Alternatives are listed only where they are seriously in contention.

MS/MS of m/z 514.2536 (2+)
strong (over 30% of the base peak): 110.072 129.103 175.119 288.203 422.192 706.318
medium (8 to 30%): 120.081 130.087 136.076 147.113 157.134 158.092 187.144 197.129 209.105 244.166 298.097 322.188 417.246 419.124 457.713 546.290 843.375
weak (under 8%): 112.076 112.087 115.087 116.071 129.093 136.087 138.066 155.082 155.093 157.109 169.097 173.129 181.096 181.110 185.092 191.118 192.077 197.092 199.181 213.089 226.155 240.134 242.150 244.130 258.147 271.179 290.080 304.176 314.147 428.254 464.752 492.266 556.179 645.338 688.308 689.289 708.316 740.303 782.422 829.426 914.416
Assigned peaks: imm(H) (110.072); y5 (706.318); y1 (175.119); y6(2+) (422.192); y2 (288.203); y6 (843.375); y4 (546.290); int AH (209.105); y1-17 (158.092); a2 (157.134); y3 (417.246); y7(2+) (457.713); int C[Carbamidomethyl]EE (419.124); int HC[Carbamidomethyl] (298.097); b3 (322.188); imm(R-17) (112.087); y7 (914.416); int HC[Carbamidomethyl]EE (556.179); y5-17 (689.289); int C[Carbamidomethyl]E (290.080); int AH-28 (181.110); b3-18 (304.176); y2-17 (271.179); y1-18 (157.109); b6 (740.303); y5-18 (688.308)
Top candidate: LAHC[Carbamidomethyl]EELR, 0.99
Mods: carbamidomethylation on C4 | Calculated monoisotopic mass: 1026.4917 Da | Matched intensity: 64% | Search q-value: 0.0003 | Protein: Eukaryotic translation initiation factor 5B (EIF5B, O60841) | Location: 850-857 | Taxon: Homo sapiens | Observed mass: 1026.493 Da | Order taken from the database: none

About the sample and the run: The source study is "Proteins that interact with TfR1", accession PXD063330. The origin of the sample is Homo sapiens. Sample details: material: cell lysate immunoprecipitate; genotype: stable Flag-TfR1 expression; treatment: anti-Flag pull-down (bait Flag-TfR1); extract: anti-Flag immunoprecipitation, gel-excised tryptic digest. Protease: trypsin. The instrument was Q Exactive, and the fragmentation method was HCD.